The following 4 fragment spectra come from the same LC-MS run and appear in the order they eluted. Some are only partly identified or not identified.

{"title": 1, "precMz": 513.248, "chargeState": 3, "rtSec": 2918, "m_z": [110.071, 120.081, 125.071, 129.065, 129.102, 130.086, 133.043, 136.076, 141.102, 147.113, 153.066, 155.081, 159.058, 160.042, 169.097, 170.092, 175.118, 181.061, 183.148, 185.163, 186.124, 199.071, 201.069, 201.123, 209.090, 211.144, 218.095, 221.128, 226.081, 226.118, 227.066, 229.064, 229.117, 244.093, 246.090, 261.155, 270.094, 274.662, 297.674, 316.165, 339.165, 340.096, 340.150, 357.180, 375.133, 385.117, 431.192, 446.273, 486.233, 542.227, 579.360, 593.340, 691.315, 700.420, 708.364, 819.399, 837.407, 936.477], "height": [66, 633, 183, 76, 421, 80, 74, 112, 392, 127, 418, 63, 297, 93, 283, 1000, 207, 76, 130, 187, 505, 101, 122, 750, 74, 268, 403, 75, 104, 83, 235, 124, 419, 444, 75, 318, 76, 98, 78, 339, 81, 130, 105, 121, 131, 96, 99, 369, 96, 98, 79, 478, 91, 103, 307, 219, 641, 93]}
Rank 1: NMQDLVEDFK[+57.0215]NK (prob. 90%)
PTMs: carbamidomethylation on K10
Molecular formula: C65H104N18O23S
Explained intensity: 34%
Measured neutral mass: 1536.722 Da
Residues the ladder does not order: N1-M2, Q3-L5
Peak annotations:
ion	m/z
y1	147.113
y2	261.155
y3	446.273
y4	593.340
y5	708.364
y6	837.407
y7	936.477
b2	246.090
y1-18	129.102
y1-17	130.086
y6-18	819.399
b2-17	229.064
a2	218.095
int MQD	375.133
immonium F	120.081

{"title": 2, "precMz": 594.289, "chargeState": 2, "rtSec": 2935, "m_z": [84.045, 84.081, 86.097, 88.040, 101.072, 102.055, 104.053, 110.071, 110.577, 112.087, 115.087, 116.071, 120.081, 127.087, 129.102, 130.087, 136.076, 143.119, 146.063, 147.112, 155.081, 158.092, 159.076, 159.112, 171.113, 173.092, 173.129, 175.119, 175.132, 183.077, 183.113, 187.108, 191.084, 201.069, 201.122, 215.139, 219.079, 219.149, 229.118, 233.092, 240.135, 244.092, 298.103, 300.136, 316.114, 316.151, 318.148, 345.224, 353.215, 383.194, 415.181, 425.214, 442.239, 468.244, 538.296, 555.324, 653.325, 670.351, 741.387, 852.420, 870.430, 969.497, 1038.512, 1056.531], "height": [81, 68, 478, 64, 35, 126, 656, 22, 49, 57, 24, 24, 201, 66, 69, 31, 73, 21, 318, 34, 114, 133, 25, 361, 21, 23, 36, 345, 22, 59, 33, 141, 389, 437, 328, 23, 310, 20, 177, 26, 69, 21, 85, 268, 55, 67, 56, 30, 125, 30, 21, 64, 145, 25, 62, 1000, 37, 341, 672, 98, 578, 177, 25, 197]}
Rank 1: MSVEADIN[-17.0265]GLR (prob. 75%)
Measured neutral mass: 1186.563 Da
Peak annotations:
ion	m/z
y1	175.119
y3	345.224
y4	442.239
y5	555.324
y6	670.351
y7	741.387
y8	870.430
y9	969.497
y10	1056.531
b2	219.079
b3	318.148
y1-17	158.092
y4-17	425.214
y5-17	538.296
y6-17	653.325
y8-18	852.420
y10-18	1038.512
b2-18	201.069
b3-18	300.136
a2	191.084
int GL-28	143.119
int SV-28	159.112
int GL	171.113
int SV	187.108
int VE-28	201.122
int VE	229.118
int EAD-18	298.103
int EAD	316.114
int SVE	316.151
int VEAD	415.181
immonium E-18	84.045
immonium L/I	86.097
immonium D	88.040
immonium E	102.055
immonium M	104.053
immonium R-17	112.087

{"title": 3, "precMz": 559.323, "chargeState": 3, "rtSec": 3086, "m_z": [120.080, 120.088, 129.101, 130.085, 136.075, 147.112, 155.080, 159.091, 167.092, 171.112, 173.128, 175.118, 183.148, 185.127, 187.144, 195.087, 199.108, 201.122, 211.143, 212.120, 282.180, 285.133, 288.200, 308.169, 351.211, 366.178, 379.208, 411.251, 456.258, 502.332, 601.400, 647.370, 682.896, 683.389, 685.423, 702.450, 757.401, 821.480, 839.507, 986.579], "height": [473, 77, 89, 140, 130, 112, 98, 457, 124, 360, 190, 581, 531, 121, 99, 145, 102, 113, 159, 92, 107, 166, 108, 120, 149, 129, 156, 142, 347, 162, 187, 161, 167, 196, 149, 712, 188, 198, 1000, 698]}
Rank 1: TPLALGHFHTVTLLR (prob. 99%)
PTMs: none
Molecular formula: C78H126N22O19
Explained intensity: 74%
Measured neutral mass: 1674.947 Da
Residues the ladder does not order: T1-P2, L5-H7, T12-L13
Peak annotations:
ion	m/z
y1	175.118
y2	288.200
y4	502.332
y5	601.400
y6	702.450
y7	839.507
y8	986.579
y11^2+	647.370
y12^2+	682.896
b2	199.108
y6-17	685.423
y7-18^2+	411.251
a2	171.112
int GH-28	167.092
int TV-28	173.128
int PL-28	183.148
int LA	185.127
int GH	195.087
int TV	201.122
int PL	211.143
int PLA	282.180
int HF	285.133
int LGH	308.169
int ALGH	379.208
immonium F	120.080

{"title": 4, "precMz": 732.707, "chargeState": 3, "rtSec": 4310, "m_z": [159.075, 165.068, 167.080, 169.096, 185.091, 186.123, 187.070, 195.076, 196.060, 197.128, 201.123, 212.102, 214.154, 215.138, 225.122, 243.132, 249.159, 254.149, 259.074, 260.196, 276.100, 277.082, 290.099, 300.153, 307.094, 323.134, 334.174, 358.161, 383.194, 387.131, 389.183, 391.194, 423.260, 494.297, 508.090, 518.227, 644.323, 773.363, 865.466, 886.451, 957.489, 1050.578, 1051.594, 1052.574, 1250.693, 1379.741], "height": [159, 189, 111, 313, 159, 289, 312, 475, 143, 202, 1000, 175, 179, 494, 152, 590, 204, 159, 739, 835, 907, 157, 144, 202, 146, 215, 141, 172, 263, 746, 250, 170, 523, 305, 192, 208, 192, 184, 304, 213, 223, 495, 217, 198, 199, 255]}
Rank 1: ADLEM[+15.9949]QIESLK[+57.0215]EELAYLK (prob. 75%)
Measured neutral mass: 2195.099 Da
Peak annotations:
ion	m/z
y2	260.196
y3	423.260
y4	494.297
y7	865.466
y8	1050.578
y10	1250.693
y11	1379.741
b2	187.070
b3	300.153
a2	159.075
int DLE	358.161
int M[+15.9949]QI	389.183
int LEM[+15.9949]Q	518.227

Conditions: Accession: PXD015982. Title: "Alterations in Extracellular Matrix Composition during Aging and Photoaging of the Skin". Taxonomy: Homo sapiens. The study examines how intrinsic aging and photoaging change the proteomic composition of the human dermal extracellular matrix. Skin from six donors in two groups (likely young and aged) was sampled at the hip, the inner arm (sun-protected) and the forearm (sun-exposed). Each sample was split into sequential cellular, soluble ECM and insoluble ECM fractions, which were analysed separately. The protease here was trypsin. Instrument | LTQ Orbitrap Velos.